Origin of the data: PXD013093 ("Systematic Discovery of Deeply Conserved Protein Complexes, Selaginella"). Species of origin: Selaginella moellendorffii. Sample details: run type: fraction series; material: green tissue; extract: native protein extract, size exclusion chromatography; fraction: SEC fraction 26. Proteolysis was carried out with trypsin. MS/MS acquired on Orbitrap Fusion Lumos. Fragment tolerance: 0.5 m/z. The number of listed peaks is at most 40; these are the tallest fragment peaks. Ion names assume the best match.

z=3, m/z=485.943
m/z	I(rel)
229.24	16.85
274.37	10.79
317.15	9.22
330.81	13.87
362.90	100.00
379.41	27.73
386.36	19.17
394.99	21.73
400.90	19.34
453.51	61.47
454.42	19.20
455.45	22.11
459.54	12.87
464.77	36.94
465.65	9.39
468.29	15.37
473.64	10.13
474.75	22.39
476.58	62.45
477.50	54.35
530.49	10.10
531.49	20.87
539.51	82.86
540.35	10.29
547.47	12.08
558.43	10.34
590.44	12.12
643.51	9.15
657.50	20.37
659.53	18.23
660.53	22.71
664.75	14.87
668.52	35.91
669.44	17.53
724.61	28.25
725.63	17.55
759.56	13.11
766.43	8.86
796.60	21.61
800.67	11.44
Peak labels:
668.52 → y6
796.60 → y7
455.45 → y8^2+
539.51 → y10^2+
664.75 → y12^2+
379.41 → b3
476.58 → b4
547.47 → b5
274.37 → b5^2+
660.53 → b6
330.81 → b6^2+
394.99 → b7^2+
530.49 → b5-17
669.44 → y6 isotope
ID: KIHPALQGM(ox)FGLK
ID confidence: very high, 99%
Modified residues: oxidation on M9 | Molecular formula: C67H110N18O16S | Explained intensity: 39% | Backbone bonds with an ion: 6 of 12 | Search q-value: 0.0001 | Neutral mass: 1454.807 Da | Stretches of unproven order: I2-H3, G8-K13